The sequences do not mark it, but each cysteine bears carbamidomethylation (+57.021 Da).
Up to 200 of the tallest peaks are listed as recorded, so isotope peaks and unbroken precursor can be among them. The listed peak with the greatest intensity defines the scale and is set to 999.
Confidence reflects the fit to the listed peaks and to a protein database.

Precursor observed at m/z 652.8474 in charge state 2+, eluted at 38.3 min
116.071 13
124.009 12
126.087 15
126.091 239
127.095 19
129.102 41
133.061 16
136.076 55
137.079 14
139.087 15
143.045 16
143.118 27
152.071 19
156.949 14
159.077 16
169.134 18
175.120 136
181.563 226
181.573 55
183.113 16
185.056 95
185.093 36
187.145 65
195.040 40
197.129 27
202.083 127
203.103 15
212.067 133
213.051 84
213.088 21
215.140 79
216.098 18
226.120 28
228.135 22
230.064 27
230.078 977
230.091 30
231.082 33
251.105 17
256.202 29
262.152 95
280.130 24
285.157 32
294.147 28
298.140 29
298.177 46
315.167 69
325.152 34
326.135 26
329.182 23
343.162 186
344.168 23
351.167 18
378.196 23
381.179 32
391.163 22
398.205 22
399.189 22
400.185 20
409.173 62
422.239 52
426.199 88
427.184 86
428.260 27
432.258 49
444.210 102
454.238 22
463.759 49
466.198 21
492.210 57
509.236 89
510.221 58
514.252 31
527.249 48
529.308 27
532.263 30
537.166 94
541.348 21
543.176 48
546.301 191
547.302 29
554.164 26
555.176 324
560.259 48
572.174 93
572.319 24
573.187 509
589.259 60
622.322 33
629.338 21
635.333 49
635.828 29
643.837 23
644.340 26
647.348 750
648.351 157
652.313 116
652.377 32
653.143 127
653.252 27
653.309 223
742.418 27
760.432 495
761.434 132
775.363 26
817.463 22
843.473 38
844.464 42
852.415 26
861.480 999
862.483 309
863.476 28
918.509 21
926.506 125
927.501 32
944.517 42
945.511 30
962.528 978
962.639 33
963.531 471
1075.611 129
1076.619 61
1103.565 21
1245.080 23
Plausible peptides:
1. DNLTTLTNK(ac)SR - 0.99
Modified residues: acetylation on K9
Formula: C53H93N17O21
Explained intensity: 67%
Backbone bonds with an ion: 9 of 10
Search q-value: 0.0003
From protein: Cell division cycle protein CDT1 (TAH11, P47112)
Location: 389-399
Protein's organism: Saccharomyces cerevisiae
Precursor neutral mass: 1303.680 Da
Residues whose order the peaks leave open: D1-N2
Peak labels: 861.480: y(7)+, 962.528: y(8)+, 230.078: b(2)+, 647.348: y(5)+, 760.432: y(6)+, 963.531: y(8)+ iso1, 862.483: y(7)+ iso1, 126.091: immonium K(ac)-NH3, 546.301: y(4)+, 343.162: b(3)+, 648.351: y(5)+ iso1, 175.120: y(1)+, 212.067: b(2)-H2O+, 761.434: y(6)+ iso1, 1075.611: y(9)+, 202.083: a(2)+, 444.210: b(4)+, 262.152: y(2)+, 426.199: b(4)-H2O+, 427.184: b(4)-NH3+, 213.051: b(2)-NH3+, 215.140: internal LT, 315.167: a(3)+, 187.145: internal LT-CO, 1076.619: y(9)+ iso1, 422.239: y(7)-H2O++, 432.258: y(3)+, 527.249: b(5)-H2O+, 944.517: y(8)-H2O+, 843.473: y(7)-H2O+, 185.093: internal TT-H2O, 325.152: b(3)-H2O+, 231.082: b(2)+ iso1, 285.157: internal NK(ac), 945.511: y(8)-H2O+ iso1, 547.302: y(4)+ iso1, 742.418: y(6)-H2O+, 143.118: immonium K(ac), 529.308: y(9)-H2O++, 197.129: internal LT-H2O, 326.135: b(3)-NH3+, 644.340: p-H2O++ iso1, 643.837: p-H2O++, 344.168: b(3)+ iso1, 329.182: internal NLT, 228.135: internal NL, 629.338: y(5)-H2O+, 127.095: immonium K(ac)-NH3 iso1, 216.098: internal TN, 203.103: internal TT

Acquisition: The biological source of the sample is Saccharomyces cerevisiae. The study measures how much alanine is wrongly incorporated into yeast proteins when cells express one of 57 alanine tRNAs with altered anticodons. Each strain carries a single-copy plasmid with one tRNA variant under doxycycline induction, and the proteome is analysed by LC-MS/MS to detect substitutions of the codon-specified amino acid by alanine. Bead-beating lysis, reduction/alkylation, LysC digestion (or Sulfo-NHS acetylation plus trypsin for Lys variants), C18 stage-tip desalting; C18 nanoLC 95-min gradient, Orbitrap Eclipse data-dependent HCD MS/MS. Peptides were produced with trypsin as the protease. The fragmentation method was HCD, and the measurements were made on Orbitrap Eclipse.